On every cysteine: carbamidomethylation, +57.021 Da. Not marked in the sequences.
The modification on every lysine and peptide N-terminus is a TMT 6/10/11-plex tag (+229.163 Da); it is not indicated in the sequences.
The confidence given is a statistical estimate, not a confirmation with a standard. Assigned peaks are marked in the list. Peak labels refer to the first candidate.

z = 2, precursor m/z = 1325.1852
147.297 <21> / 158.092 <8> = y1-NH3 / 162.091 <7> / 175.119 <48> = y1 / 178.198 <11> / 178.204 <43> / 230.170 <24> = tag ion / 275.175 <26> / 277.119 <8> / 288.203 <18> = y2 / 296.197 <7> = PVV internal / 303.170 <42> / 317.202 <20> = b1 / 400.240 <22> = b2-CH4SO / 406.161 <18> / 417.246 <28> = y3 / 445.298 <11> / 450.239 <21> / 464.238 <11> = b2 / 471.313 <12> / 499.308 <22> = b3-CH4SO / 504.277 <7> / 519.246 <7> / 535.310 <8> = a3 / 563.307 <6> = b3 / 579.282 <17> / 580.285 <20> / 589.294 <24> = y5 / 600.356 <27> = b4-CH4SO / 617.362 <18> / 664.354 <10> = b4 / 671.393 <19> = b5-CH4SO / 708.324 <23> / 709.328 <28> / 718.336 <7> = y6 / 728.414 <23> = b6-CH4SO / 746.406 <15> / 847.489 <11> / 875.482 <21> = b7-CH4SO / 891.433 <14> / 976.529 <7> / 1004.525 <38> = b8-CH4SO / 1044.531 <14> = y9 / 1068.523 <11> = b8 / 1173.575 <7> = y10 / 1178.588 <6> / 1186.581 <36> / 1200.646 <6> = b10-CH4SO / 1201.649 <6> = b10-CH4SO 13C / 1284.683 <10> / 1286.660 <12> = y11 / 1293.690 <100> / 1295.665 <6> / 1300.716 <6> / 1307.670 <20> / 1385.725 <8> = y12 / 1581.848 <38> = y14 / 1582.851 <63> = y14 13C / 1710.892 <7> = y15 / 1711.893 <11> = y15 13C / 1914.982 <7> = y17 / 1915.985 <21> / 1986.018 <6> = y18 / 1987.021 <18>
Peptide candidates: {"SM(+15.99)VTAGFEPVVIENVLEGDELR": "near certain, 99%"}
Modifications: oxidation on M2 | Elemental formula: C113[13C]4H190N27[15N]O39S | Calculated monoisotopic mass: 2648.3570 Da | Share of listed intensity explained: 49% | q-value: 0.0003 | From protein: O-phosphoseryl-tRNA(Sec) selenium transferase (Sepsecs, Q6P6M7) | Species: Mus musculus | Stretches of unproven order: G6-F7, P9-V10, N14-L16, G18-D19

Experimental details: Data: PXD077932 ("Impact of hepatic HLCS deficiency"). In terms of species, the sample is from Mus musculus. Recorded for this sample: run type: fraction series; material: liver; genotype: Hlcs floxed; time: 24 h fasted; tmt mix: eGFP-injected control and iCre-injected Hlcs liver knockout; fraction: 16. The proteins underwent trypsin digestion. Run on Orbitrap Fusion Lumos, fragmented with HCD.